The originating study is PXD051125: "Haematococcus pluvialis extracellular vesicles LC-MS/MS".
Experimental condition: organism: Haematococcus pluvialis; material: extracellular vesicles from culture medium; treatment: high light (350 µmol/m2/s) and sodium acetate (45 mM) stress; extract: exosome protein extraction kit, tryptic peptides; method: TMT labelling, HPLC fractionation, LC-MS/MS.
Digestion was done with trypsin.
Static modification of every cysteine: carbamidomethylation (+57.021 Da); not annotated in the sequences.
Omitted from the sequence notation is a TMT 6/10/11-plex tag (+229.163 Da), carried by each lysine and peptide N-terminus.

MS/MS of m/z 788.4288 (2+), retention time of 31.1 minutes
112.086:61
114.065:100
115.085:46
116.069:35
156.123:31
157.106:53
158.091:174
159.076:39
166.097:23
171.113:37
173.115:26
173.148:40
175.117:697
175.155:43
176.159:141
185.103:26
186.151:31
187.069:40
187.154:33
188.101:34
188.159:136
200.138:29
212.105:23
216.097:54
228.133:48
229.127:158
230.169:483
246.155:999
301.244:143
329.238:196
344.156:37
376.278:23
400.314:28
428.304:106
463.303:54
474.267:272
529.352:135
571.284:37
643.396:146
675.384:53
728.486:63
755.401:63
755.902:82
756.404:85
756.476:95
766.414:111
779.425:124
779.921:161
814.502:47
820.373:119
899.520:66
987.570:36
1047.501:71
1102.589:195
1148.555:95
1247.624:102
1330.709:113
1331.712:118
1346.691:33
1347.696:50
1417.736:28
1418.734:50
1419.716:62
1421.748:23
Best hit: VVTNLGSSDIDAR
Reliability: confident, 99%
Formula: C63[13C]4H115N18[15N]O24 | Monoisotopic mass: 1574.8467 Da | Precursor error: -2.3 ppm | Intensity explained: 77% | Bonds covered: 9 of 12 | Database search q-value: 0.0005 | Measured neutral mass: 1574.843 Da | Residues whose order the peaks leave open: G6-S8, I10-D11
Annotated peaks:
y1: 175.117
y2: 246.155
y4: 474.267
y8: 820.373
y10: 1047.501
y11: 1148.555
y12: 1247.624
b1: 329.238
b2: 428.304
b3: 529.352
b4: 643.396
b5: 756.476
b8: 987.570
b9: 1102.589
b11: 1330.709
y1-H2O: 157.106
y1-NH3: 158.091
y2-NH3: 229.127
y3-NH3: 344.156
y5-H2O: 571.284
a1: 301.244
a2: 400.314
a5: 728.486
prec-H2O(2+): 779.425
prec-NH3(2+): 779.921
internal DA-CO: 159.076
internal LG: 171.113
internal DA: 187.069
internal TN-CO: 188.101
internal NL-CO: 200.138
internal TN: 216.097
internal NL: 228.133
imm(R-NH3): 112.086
whole tag: 230.169
b11 iso1: 1331.712